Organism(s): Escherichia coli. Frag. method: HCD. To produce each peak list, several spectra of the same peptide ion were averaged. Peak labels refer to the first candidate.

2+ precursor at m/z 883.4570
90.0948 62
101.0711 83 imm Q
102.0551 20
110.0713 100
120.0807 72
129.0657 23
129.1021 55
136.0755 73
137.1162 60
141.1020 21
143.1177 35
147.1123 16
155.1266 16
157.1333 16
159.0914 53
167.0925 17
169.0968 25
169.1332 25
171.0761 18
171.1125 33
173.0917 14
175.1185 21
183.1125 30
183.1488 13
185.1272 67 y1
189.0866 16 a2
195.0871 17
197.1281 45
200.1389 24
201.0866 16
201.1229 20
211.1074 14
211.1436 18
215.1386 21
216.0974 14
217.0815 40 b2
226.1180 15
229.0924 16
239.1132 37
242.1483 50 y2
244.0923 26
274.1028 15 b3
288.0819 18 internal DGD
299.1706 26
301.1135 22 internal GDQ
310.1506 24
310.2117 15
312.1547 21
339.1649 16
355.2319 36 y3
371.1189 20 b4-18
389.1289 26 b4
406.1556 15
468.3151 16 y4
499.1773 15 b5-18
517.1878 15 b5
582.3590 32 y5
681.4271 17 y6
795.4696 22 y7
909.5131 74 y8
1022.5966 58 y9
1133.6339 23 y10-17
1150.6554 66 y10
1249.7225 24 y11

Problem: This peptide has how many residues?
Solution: Number of residues: 16.

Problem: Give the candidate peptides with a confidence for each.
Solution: TDGDQVQINNVNILGR[Label:13C(6)15N(4)], probability 99%

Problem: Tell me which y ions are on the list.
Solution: y1, y2, y3, y4, y5, y6, y7, y8, y9, y10 and y11.

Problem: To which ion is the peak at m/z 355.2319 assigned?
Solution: mz=355.2319; ion=y3; description=the last 3 residues (LGR), charge 1+

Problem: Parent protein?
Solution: Putative acyl-CoA thioester hydrolase YbhC (ybhC, P46130), residues 235 to 250.

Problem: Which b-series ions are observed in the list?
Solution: b2, b3, b4 and b5.